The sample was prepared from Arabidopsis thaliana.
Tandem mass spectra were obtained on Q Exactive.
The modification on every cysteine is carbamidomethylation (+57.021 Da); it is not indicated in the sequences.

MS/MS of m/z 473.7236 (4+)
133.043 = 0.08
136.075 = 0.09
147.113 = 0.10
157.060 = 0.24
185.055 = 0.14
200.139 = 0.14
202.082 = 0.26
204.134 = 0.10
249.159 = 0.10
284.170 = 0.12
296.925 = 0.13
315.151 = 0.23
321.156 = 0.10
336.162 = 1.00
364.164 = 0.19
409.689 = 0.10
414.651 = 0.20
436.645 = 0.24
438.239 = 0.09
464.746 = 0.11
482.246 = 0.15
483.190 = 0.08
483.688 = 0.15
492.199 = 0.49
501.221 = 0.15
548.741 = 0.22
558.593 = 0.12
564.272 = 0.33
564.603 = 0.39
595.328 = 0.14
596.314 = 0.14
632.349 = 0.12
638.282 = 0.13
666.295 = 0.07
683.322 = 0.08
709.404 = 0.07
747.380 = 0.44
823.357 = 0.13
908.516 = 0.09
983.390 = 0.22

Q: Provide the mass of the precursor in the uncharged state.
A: First m/z − 1.00728, then × 4: 1890.865 Da.

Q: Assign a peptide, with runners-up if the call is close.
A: {"SNPRNNLICGQHHCGK": "99%"}

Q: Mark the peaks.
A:
y1	147.11
y2	204.13
y3	364.16
y4	501.22
y5	638.28
y7	823.36
y8	983.39
y8 2+	492.20
y9 2+	548.74
y14 3+	564.27
b2	202.08
b6	683.32
y8-NH3 2+	483.69
b2-NH3	185.06
b6-NH3	666.30
int(NPRN)	482.25
int(PRNNL)	595.33
imm C(cam)	133.04
y14 3+ M+1	564.60